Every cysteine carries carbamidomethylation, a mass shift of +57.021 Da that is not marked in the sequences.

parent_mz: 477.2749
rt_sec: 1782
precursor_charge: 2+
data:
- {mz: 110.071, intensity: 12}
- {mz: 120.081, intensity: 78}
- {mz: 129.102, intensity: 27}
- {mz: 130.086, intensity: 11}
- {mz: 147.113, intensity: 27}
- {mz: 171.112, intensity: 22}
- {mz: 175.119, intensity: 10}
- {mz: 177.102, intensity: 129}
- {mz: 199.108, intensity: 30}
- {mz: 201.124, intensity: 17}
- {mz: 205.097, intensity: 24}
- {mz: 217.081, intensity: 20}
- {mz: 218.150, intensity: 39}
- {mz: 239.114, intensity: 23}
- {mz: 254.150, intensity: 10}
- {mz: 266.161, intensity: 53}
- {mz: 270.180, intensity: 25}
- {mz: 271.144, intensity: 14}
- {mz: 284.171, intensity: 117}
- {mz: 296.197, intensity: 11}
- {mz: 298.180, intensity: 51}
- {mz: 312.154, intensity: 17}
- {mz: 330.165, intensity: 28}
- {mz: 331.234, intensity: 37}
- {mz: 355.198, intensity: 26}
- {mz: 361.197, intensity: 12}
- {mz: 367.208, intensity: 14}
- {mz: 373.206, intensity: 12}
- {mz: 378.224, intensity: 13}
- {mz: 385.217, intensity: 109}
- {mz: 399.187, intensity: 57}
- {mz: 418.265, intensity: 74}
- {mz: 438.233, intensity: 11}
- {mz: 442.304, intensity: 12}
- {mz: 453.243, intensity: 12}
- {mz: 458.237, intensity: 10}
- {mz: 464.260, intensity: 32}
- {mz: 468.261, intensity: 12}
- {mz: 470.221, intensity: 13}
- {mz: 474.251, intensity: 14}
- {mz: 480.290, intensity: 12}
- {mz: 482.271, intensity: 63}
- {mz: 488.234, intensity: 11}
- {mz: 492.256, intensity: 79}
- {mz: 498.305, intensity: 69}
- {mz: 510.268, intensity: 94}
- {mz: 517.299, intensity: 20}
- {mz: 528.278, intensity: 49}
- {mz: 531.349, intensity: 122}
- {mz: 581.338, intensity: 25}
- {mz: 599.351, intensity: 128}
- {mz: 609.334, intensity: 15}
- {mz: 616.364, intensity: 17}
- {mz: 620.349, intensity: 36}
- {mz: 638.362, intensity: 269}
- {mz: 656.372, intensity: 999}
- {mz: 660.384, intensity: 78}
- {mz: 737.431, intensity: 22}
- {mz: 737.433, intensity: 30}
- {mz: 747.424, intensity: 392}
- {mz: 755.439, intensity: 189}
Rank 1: [+27.9949]-GLVGTLTHK (fairly confident)
Modifications: formylation on the N-terminus
Molecular formula: C42H72N12O13
Matched intensity: 57%
Bond coverage: 7 of 8
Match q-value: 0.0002
Neutral mass: 952.535 Da
Annotation: Imm-H 110.071 | y1-H2O+ 129.102 | y1-NH3+ 130.086 | y1+ 147.113 | a2+ 171.112 | b2+ 199.108 | int(TH) 239.114 | y2-H2O+ 266.161 | a3+ 270.180 | y2+ 284.171 | b4+ 355.198 | y3-H2O+ 367.208 | int(GTLT) 373.206 | y7++ 378.224 | y3+ 385.217 | b5-H2O+ 438.233 | int(TLTH) 453.243 | y4-H2O+ 480.290 | y4+ 498.305 | y5-H2O+ 581.338 | y5+ 599.351 | y6-H2O+ 638.362 | y6+ 656.372 | y7-H2O+ 737.431 | y7+ 755.439

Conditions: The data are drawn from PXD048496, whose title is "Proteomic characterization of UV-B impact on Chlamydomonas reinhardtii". organism=Chlamydomonas reinhardtii. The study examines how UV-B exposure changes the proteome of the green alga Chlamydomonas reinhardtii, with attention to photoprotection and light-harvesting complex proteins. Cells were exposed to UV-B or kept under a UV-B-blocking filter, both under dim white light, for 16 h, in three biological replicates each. Recorded for this sample: material: cells, membrane-enriched pellet; treatment: control (UV-B blocked); time: 16 h; medium: High Salt Medium. The proteins underwent trypsin digestion. Analysis was carried out on Q Exactive HF.